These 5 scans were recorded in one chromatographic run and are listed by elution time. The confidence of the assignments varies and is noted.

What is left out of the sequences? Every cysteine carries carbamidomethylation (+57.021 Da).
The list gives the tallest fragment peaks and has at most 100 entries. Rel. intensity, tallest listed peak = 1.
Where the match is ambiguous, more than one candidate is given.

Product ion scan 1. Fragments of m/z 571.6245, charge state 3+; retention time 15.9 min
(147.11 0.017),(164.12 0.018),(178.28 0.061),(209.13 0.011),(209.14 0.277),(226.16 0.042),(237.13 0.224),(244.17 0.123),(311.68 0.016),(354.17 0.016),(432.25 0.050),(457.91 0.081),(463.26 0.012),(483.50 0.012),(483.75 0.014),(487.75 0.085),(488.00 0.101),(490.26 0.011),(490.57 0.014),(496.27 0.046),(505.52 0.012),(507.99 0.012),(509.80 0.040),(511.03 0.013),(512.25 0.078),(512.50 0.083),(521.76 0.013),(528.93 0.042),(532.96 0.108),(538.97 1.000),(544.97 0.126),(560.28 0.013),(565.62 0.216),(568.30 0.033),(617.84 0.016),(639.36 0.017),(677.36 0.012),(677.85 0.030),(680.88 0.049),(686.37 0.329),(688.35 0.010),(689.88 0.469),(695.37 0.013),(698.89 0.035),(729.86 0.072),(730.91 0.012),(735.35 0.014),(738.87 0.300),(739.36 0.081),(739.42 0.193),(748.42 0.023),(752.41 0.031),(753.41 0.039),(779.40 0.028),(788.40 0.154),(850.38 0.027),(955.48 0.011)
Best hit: HVTQRLQPERGS[+79.9663]PK
How sure: very likely
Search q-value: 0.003
Neutral mass: 1711.852 Da
Assigned peaks:
538.97 parent-98^3+
689.88 y12-98^2+
686.37 b12-98^2+
738.87 y12^2+
209.14 a2
237.13 b2
565.62 parent-18^3+
739.42 y13-98^2+
788.40 y13^2+
244.17 y2
729.86 y12-18^2+
432.25 b7^2+
226.16 y2-18
752.41 y7-98
779.40 y13-18^2+
850.38 y7
147.11 y1
639.36 y11-98^2+
311.68 b5^2+
735.35 b12^2+
688.35 y11^2+

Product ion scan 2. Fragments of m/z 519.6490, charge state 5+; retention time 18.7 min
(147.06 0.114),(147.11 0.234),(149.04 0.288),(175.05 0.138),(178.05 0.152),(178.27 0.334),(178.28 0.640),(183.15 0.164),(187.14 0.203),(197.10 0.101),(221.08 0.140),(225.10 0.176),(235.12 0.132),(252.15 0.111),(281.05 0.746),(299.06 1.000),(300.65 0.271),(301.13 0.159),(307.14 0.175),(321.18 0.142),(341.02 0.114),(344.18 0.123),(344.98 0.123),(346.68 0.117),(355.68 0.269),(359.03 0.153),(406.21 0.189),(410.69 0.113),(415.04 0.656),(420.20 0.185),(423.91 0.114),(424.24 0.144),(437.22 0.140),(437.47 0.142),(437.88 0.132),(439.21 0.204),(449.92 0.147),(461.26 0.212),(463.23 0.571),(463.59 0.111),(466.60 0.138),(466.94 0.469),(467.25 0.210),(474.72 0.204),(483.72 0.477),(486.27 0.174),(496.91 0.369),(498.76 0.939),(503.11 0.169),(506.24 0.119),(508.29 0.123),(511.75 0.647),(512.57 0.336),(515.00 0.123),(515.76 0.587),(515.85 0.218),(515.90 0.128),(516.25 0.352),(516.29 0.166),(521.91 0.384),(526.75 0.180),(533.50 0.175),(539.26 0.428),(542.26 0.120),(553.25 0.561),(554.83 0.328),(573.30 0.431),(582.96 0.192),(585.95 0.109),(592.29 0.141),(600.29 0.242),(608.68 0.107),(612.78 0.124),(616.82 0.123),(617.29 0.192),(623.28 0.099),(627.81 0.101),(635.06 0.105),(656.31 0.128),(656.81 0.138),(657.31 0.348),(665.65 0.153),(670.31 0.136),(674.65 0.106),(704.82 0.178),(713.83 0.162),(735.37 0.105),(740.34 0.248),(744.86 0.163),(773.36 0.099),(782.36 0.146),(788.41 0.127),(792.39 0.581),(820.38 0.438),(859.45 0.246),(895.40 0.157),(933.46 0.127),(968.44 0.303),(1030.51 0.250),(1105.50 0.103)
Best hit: RESLSHEEHPHSHPLYGHGVCK picked at isotope +1
How sure: near certain
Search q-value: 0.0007
Neutral mass: 2593.209 Da (M+1 peak)
Assigned peaks:
515.76 y9^2+
463.23 y4
553.25 b9^2+
820.38 y7
573.30 b5
521.91 b13^3+
496.91 y13^3+
657.31 y6
968.44 b8
300.65 y5^2+
355.68 b6^2+
1030.51 y9
600.29 y5
147.11 y1
515.85 parent-18^5+
406.21 y3
420.20 b7^2+
704.82 b12-18^2+
307.14 y2
486.27 b4
744.86 y13^2+
713.83 b12^2+
782.36 b13^2+
670.31 b11^2+
933.46 y8
344.18 y9^3+
346.68 b6-18^2+
410.69 y7^2+
1105.50 b9
627.81 y11^2+
773.36 b13-18^2+

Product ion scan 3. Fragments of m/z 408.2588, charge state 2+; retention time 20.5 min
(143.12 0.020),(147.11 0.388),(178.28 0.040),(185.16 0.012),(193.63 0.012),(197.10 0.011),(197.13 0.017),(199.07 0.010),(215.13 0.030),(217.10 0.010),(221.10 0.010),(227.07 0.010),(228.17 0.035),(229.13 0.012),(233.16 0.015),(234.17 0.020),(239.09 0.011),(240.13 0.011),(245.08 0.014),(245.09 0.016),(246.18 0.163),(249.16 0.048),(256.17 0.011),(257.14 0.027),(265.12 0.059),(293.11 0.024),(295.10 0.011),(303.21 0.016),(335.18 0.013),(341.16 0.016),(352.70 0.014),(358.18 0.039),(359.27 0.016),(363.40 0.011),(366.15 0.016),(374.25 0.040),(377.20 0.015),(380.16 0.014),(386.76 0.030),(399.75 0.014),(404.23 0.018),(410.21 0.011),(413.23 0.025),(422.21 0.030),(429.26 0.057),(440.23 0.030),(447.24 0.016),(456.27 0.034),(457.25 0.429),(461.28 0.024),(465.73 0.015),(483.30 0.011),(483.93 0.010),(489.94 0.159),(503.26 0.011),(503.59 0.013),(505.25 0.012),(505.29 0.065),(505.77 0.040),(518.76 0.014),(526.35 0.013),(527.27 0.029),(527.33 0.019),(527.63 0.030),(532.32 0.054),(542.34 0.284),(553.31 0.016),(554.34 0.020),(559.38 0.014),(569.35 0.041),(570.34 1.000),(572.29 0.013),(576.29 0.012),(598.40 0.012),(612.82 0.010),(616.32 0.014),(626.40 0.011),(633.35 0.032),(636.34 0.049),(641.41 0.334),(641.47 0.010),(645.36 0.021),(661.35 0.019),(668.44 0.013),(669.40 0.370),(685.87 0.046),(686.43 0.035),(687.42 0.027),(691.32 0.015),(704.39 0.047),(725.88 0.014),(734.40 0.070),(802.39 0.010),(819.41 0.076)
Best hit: [+43.0058]-GRTVIVK
How sure: toss-up
Other candidates: SRNVLVK (long shot)
Neutral mass: 814.503 Da
Assigned peaks for the leading candidate:
570.34 b5
457.25 b4
147.11 y1
669.40 b6
641.41 a6
542.34 a5
246.18 y2
429.26 a4
358.18 b3
228.17 y2-18
440.23 b4-17
257.14 b2
553.31 b5-17
359.27 y3
341.16 b3-17
559.38 y5
399.75 parent-17^2+
229.13 b4^2+

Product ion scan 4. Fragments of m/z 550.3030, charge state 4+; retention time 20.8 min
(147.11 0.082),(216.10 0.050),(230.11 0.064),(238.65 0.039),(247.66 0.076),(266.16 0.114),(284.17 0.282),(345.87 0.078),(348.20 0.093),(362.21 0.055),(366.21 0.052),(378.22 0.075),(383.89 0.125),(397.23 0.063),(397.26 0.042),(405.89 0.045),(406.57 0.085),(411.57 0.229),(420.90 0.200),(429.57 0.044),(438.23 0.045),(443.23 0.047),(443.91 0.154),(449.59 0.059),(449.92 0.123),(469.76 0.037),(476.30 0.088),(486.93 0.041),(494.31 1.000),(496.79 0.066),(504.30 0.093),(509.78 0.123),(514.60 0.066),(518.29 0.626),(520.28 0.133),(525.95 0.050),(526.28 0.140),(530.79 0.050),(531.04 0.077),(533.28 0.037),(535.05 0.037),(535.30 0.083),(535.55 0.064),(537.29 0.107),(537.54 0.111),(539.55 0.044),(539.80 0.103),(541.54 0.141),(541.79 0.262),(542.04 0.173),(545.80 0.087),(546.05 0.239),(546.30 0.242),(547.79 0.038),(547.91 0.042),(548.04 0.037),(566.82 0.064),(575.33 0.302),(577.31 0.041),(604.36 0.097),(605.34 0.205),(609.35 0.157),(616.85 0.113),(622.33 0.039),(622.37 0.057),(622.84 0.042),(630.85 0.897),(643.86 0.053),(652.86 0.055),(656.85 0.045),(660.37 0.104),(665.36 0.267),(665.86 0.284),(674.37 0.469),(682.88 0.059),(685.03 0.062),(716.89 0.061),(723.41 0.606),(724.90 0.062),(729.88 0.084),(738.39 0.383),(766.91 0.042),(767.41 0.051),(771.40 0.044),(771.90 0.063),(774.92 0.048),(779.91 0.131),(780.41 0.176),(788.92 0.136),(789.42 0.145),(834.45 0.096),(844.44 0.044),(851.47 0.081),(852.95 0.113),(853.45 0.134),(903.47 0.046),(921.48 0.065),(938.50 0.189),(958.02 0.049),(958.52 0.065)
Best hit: [+43.0058]-HLRQTRTVPQSQTQPLHK
How sure: very likely
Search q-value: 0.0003
Neutral mass: 2197.183 Da
Assigned peaks:
494.31 y4
630.85 b10^2+
518.29 b8^2+
723.41 y6
674.37 b11^2+
738.39 b12^2+
665.86 b11-17^2+
284.17 y2
665.36 b11-18^2+
546.30 parent-17^4+ iso1
546.05 parent-17^4+
605.34 y5-17
420.90 b10^3+
938.50 y8
780.41 b13-17^2+
789.42 b13^2+ iso1
526.28 b13^3+
788.92 b13^2+
853.45 b14^2+ iso1
779.91 b13-18^2+
509.78 b8-17^2+
449.92 b11^3+
266.16 a2
852.95 b14^2+
834.45 y7-17
348.20 int PLH
476.30 y4-18
545.80 parent-18^4+
729.88 b12-17^2+
147.11 y1
851.47 y7
345.87 b8^3+
247.66 y4^2+
378.22 b9^3+
958.52 b16^2+ iso1
921.48 y8-17
566.82 b9^2+
230.11 int QT
622.37 y5
362.21 y6^2+
216.10 int QS
958.02 b16^2+
844.44 b14-17^2+
397.26 y3
622.84 y11-18^2+
622.33 b10-17^2+
469.76 y8^2+

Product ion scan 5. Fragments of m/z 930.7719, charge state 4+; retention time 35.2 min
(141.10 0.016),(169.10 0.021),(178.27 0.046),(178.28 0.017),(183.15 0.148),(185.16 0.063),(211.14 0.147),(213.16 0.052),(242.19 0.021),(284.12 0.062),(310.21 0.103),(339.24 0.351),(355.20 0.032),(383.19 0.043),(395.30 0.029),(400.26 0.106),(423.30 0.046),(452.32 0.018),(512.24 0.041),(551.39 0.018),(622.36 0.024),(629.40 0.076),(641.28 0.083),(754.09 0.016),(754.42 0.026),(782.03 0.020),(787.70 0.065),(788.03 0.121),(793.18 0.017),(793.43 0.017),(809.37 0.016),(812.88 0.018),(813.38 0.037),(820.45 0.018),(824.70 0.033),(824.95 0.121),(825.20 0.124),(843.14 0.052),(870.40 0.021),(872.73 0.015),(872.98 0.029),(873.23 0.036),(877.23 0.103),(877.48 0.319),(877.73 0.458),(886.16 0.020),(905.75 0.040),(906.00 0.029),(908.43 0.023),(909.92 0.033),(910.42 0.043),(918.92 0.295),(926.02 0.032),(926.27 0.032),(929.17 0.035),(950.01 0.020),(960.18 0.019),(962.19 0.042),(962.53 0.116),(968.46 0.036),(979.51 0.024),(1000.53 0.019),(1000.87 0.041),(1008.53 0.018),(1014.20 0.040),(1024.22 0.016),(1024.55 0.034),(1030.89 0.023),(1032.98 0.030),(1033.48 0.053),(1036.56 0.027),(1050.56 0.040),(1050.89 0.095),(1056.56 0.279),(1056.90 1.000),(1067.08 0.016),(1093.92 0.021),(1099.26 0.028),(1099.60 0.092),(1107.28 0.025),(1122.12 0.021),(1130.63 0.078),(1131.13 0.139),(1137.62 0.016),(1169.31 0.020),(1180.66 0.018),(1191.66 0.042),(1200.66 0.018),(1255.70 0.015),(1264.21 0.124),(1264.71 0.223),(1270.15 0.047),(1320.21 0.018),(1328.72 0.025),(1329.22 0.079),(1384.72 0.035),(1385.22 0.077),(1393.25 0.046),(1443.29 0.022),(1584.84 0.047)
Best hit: VLPIKPADVEEPAVPQTPRVASIQGRPQDTKPGVK picked at isotope +2
How sure: likely
Other candidates: VLPIKPADVEEPAVPQ[+0.9840]TPRVASIQGRPQDTKPGVK picked at isotope +1 (long shot); VLPIKPADVEEPAVPQTPRVASIQ[+0.9840]GRPQDTKPGVK picked at isotope +1 (long shot); VLPIKPADVEEPAVPQTPRVASIQGRPQ[+0.9840]DTKPGVK picked at isotope +1 (long shot)
Neutral mass: 3719.058 Da (M+2 peak)
Assigned peaks for the leading candidate:
1056.90 y30^3+ iso1
877.73 y33^4+ iso2
339.24 int PIK
877.48 y33^4+ iso1
1056.56 y30^3+
1264.71 y24^2+ iso1
1131.13 y21^2+ iso1
1264.21 y24^2+
962.53 y27^3+ iso1
400.26 y4
877.23 y33^4+
310.21 b3
1099.60 y31^3+ iso1
641.28 int PADVEE
1329.22 y25^2+ iso1
1130.63 y21^2+
629.40 y6
185.16 a2
284.12 int PAD
843.14 y24^3+
213.16 b2
1393.25 y26^2+
423.30 b4
383.19 int PADV
1191.66 b11
962.19 y27^3+
512.24 int PADVE
1000.87 y28^3+ iso1
929.17 y26^3+
1024.55 y29^3+ iso1
926.02 parent-17^4+
926.27 parent-17^4+ iso1
395.30 a4
1099.26 y31^3+
754.42 y21^3+ iso1
1328.72 y25^2+
622.36 int PIKPAD
1122.12 y21-17^2+
886.16 y25^3+
1169.31 y33^3+
1000.53 y28^3+
551.39 b5
452.32 int LPIK
1320.21 y25-17^2+
1024.22 y29^3+
754.09 y21^3+
1255.70 y24-17^2+

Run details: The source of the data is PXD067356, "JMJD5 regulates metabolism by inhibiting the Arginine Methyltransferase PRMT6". Organisms in this study: Homo sapiens and Mus musculus. PAC digest on HILIC beads (KingFisher) with trypsin; nanoLC on 25 cm Aurora C18 column, 70 min gradient; Orbitrap Fusion Lumos, DIA mode (45 windows). The sample: genotype: JMJD5 catalytically dead mutant. Proteolysis: trypsin. Spectra were acquired by HCD fragmentation; the instrument was Orbitrap Fusion Lumos.